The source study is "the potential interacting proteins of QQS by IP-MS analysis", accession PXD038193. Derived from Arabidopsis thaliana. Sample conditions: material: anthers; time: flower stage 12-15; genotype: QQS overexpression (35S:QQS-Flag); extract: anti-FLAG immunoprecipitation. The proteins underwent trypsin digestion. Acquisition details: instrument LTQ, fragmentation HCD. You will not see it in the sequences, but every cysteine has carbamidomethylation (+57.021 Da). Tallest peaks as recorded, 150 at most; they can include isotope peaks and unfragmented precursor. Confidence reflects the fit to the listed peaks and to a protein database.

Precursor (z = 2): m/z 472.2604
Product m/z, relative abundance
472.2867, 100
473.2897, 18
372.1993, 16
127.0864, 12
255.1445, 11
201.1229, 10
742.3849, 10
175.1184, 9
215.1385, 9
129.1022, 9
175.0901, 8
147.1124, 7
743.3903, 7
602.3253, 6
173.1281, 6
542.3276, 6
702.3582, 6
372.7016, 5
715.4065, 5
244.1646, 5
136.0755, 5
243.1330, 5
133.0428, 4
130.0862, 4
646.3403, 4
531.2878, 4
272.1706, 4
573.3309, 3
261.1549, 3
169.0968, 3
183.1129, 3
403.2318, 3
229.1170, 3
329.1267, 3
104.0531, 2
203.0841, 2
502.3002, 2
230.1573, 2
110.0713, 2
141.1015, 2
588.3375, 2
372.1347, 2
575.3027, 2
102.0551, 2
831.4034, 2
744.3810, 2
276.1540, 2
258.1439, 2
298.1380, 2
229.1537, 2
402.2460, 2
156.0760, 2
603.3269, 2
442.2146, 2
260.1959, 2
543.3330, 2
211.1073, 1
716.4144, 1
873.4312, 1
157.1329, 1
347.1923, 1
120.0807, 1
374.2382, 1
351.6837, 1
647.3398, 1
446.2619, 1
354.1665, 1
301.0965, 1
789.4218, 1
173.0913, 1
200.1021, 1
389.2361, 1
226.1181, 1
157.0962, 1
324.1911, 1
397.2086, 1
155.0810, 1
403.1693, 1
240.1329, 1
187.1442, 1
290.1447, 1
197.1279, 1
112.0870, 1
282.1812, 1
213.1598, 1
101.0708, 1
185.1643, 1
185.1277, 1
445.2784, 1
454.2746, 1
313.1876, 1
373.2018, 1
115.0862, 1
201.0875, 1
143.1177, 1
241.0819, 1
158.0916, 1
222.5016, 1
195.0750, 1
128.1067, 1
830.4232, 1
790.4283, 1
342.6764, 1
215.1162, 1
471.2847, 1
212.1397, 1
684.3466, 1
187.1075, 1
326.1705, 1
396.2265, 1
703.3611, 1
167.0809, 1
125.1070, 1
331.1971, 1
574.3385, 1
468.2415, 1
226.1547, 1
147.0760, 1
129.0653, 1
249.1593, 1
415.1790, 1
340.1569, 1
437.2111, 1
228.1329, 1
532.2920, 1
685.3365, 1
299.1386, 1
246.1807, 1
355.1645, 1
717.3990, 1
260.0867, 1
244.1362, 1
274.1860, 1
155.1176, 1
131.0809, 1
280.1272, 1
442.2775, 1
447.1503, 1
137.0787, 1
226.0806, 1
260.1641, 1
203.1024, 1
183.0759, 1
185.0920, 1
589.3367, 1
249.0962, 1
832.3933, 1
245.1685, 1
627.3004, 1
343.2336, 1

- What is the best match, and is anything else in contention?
  - LSPAEVAEK (0.99)

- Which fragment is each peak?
    102.0551 immonium E
  129.1022 y1-H2O+
  130.0862 y1-NH3+
  147.1124 y1+
  173.1281 a2+
  183.1129 b2-H2O+
  201.1229 b2+
  258.1439 y2-H2O+
  276.1540 y2+
  280.1272 int(PAE-H2O)
  298.1380 int(PAE)
  299.1386 int(PAE) M+1
  347.1923 y3+
  372.1993 y7++
  372.7016 y7++ M+1
  373.2018 y7++ M+2
  397.2086 int(PAEV)
  446.2619 y4+
  468.2415 int(PAEVA)
  575.3027 y5+
  646.3403 y6+
  647.3398 y6+ M+1
  830.4232 y8+

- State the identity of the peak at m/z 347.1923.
  The ion y3+ gives the peak at m/z 347.1923; it corresponds to the last 3 residues (AEK), charge 1+.

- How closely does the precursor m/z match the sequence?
  The m/z should be 472.2584 in theory, so the error is +4.3 ppm.

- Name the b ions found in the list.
  b2.

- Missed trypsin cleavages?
  No missed cleavages.